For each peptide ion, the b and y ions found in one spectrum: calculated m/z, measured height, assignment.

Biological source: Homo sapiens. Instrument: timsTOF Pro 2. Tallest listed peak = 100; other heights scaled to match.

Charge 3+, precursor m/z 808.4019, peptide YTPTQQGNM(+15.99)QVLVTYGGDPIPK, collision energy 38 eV
244.166 46 y2
265.118 39 b2
342.190 4 y7++
362.171 53 b3
454.302 10 y4
463.219 27 b4
626.351 46 y6
683.372 100 y7
719.336 33 b6
846.436 20 y8
947.483 39 y9
1037.436 38 b9
1046.552 27 y10
1080.044 9 y20++
1264.563 62 b11

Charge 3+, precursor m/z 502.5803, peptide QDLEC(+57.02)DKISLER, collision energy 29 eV
244.093 100 b2
417.246 41 y3
504.278 89 y4
510.761 68 y8++
575.282 85 y9++
617.362 52 y5
631.824 58 y10++
689.338 55 y11++
745.457 41 y6
1020.514 43 y8

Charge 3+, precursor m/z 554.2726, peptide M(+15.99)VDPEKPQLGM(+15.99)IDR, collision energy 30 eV
247.111 25 b2
362.138 33 b3
403.230 29 y3
473.245 49 y8++
527.766 48 b9++
537.292 34 y9++
550.265 20 y4
556.276 39 b10++
601.814 42 y10++
607.287 40 y5
650.340 100 y11++
707.853 54 y12++
720.371 19 y6
757.388 18 y13++
848.429 18 y7
941.440 13 b8
945.482 46 y8
1073.577 16 y9

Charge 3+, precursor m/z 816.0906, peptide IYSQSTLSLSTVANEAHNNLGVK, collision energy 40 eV
277.155 86 b2
364.187 82 b3
530.330 59 y5
680.325 68 b6
727.373 19 y14++
827.431 7 y16++
852.469 60 y8
880.441 54 b8
883.973 100 y17++
978.013 71 y19++
981.511 64 y9
1085.559 55 y21++
1166.591 43 y11

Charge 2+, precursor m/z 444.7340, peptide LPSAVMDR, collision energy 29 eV
290.146 77 y2
369.213 41 b4
421.186 37 y3
520.255 8 y4
591.292 57 y5
678.324 59 y6
714.349 63 b7
775.377 100 y7

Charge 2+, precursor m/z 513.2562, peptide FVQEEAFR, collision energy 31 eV
322.187 92 y2
375.203 94 b3
393.224 44 y3
504.245 100 b4
522.267 58 y4
633.288 34 b5
651.310 70 y5
779.368 97 y6
851.393 38 b7
878.437 49 y7

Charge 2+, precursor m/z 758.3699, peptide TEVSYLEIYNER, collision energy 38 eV
231.098 94 b2
330.166 36 b3
417.198 100 b4
418.204 75 y3
581.268 94 y4
694.352 63 y5
823.394 44 y6
936.479 52 y7
1099.542 53 y8
1186.574 43 y9

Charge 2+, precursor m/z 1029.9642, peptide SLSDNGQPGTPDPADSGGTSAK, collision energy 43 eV
607.305 78 y7
702.305 77 b7
856.380 75 b9
957.427 74 b10
1005.448 100 y11
1102.501 54 y12
1260.570 78 y14
1357.623 66 y15

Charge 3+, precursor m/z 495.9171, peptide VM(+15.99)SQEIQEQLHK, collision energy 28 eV
247.111 100 b2
284.172 58 y2
391.711 74 y6++
462.202 66 b4
512.775 82 y8++
525.314 31 y4
591.244 53 b5
620.320 60 y10++
654.357 48 y5
704.328 38 b6
782.416 21 y6
895.500 97 y7
1024.542 33 y8
1089.488 56 b9

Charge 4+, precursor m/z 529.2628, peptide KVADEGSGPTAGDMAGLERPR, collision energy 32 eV
414.235 10 b4
428.273 50 y3
465.253 54 y8++
522.766 49 y9++
543.277 45 b5
551.277 72 y10++
586.796 28 y11++
600.299 53 b6
637.320 100 y12++
670.399 36 y5
685.846 65 y13++
687.331 34 b7
714.357 67 y14++
727.421 40 y6
744.352 30 b8
798.458 28 y7
929.499 52 y8
942.453 25 b10
1101.547 26 y10

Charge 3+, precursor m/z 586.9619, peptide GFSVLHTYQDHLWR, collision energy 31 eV
292.129 90 b3
361.198 72 y2
474.282 61 y3
504.282 42 b5
509.249 93 y7++
559.773 100 y8++
611.341 48 y4
628.302 44 y9++
641.341 6 b6
643.302 78 b11++
684.844 74 y10++
726.368 77 y5
734.378 91 y11++
777.894 90 y12++
854.427 32 y6
1017.490 41 y7
1118.538 56 y8

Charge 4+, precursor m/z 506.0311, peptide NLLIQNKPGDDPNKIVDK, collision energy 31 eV
262.140 77 y2
341.218 44 b3
407.245 100 y7++
464.759 41 y8++
474.292 61 y4
522.272 70 y9++
599.309 54 y11++
602.387 57 y5
663.357 19 y12++
716.430 29 y6
720.378 56 y13++
784.407 60 y14++
813.483 52 y7
897.491 51 y16++
928.510 47 y8
1100.558 36 y10
1197.611 22 y11

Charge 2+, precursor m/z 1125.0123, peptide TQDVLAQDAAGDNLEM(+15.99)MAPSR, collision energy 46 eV
345.140 92 b3
359.204 84 y3
430.241 61 y4
444.209 60 b4
557.293 56 b5
628.330 18 b6
756.389 64 b7
837.359 59 y7
942.453 60 b9
950.443 100 y8
1013.490 75 b10
1064.486 33 y9
1307.572 56 y12
1412.665 47 b14

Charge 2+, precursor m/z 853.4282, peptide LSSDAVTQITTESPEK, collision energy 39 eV
201.123 44 b2
373.208 54 y3
403.182 50 b4
460.240 87 y4
474.219 73 b5
573.288 85 b6
589.283 29 y5
674.336 18 b7
690.330 32 y6
791.378 53 y7
802.394 36 b8
904.462 56 y8
915.478 45 b9
1016.526 21 b10
1032.521 25 y9
1133.568 100 y10
1232.637 20 y11
1246.616 23 b12
1333.648 28 b13
1505.733 24 y14